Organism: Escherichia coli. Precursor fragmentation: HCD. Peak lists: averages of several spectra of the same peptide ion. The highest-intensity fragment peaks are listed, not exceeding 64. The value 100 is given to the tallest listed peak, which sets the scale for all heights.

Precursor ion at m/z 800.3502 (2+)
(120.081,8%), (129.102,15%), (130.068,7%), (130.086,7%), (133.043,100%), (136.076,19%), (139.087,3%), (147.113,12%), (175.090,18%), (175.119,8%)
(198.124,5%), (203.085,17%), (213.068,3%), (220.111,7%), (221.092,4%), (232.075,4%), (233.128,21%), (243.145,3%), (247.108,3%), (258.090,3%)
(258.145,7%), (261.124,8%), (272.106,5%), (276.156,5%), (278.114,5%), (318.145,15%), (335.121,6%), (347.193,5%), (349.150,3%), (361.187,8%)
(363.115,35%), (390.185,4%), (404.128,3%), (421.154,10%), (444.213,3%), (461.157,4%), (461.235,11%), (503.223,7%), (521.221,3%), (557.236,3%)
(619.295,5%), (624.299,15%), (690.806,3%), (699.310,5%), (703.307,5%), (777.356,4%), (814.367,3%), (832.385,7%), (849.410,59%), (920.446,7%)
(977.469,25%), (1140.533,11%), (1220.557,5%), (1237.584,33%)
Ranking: {"MAC[+57.0215]PYGAPQYNAEK": "very high, 99%"}
Chemical formula: C69H102N18O22S2 | Explained intensity: 86% | Species: Escherichia coli
Peak identities:
ion	m/z
immonium C(cam)	133.043
y7	849.410
b3	363.115
y11	1237.584
y9	977.469
PY-CO internal	233.128
immonium Y	136.076
a2	175.090
b2	203.085
PYG internal	318.145
y5	624.299
y1-H2O	129.102
y1	147.113
y10	1140.533
y4	461.235
C[+57.0215]PY internal	421.154
PY internal	261.124
PQYN internal	503.223
y7-NH3	832.385
y1-NH3	130.086
y8	920.446
y2-H2O	258.145
a3	335.121
YN internal	278.114
y3	347.193
y11-NH3	1220.557
y11(2+)	619.295
PQYNAE internal	703.307
y2	276.156
y12(2+)	699.310
YG internal	221.092
AC[+57.0215] internal	232.075
C[+57.0215]P internal	258.090
y4-NH3	444.213
YNA internal	349.150